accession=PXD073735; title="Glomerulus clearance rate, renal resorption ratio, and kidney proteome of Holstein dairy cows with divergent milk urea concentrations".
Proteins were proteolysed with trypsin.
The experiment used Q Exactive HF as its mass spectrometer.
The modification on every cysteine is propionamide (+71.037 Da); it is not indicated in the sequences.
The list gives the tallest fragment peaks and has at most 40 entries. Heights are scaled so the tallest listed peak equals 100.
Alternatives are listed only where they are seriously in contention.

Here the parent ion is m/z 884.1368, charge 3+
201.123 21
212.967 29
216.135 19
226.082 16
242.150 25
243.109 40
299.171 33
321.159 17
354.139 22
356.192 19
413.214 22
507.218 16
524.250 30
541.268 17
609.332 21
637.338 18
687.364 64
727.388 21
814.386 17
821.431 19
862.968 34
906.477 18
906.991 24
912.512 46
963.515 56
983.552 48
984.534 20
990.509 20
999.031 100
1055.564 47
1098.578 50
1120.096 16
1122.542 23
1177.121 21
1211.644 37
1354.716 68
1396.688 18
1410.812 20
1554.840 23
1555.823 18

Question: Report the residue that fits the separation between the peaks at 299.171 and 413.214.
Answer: They sit 114.043 apart, and that matches asparagine (N) (residue mass 114.043).

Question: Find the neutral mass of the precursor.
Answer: The expression (m/z − 1.00728) × 3 evaluates to 2649.389 Da.

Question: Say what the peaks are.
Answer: 999.031 -> y19^2+, 1354.716 -> y12, 687.364 -> y6, 963.515 -> y18^2+, 1098.578 -> y10, 983.552 -> y9, 1055.564 -> y20^2+, 912.512 -> y8, 243.109 -> int(QN), 1211.644 -> y11, 862.968 -> y16^2+, 299.171 -> b3, 524.250 -> b5-NH3, 242.150 -> int(LQ), 1554.840 -> y14, 413.214 -> b4, 201.123 -> int(TV), 727.388 -> y13^2+, 990.509 -> y19-NH3^2+, 821.431 -> b8-H2O, 216.135 -> y2-H2O, 356.192 -> int(LQN), 637.338 -> b6-NH3, 906.477 -> y17^2+, 541.268 -> b5

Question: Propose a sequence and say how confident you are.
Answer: GLQNQIANSGLTVE[Methyl]LDAPKPQDLSK - 0.90

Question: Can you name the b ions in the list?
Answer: b3, b4 and b5.